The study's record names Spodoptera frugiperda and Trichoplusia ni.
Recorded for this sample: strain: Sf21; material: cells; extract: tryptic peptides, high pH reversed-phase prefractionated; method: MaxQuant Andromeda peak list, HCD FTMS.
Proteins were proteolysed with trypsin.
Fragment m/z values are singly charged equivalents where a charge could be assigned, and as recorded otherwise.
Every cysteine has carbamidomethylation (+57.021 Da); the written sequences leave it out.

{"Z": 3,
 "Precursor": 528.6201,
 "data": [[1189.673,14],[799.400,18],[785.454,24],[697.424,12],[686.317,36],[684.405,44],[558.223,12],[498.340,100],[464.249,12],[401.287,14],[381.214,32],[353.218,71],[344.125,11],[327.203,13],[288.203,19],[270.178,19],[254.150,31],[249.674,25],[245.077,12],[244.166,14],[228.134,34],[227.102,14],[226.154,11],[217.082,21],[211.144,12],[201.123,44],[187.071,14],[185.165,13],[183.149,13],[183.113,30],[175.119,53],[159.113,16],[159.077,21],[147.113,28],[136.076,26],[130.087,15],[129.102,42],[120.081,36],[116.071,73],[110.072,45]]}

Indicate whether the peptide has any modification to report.
None.

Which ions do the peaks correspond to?
175.119 is y1 +R | 288.203 is y2 +I | 401.287 is y3 +L | 498.340 is y4 +P | 249.674 is y4 2+ | 684.405 is y6 +GE | 785.454 is y7 +T | 226.154 is b2 +KP | 686.317 is b6 | 799.400 is b7 +I | 558.223 is internal PMVDD

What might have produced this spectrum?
{"KPMVDDITGEPLIR": 0.99}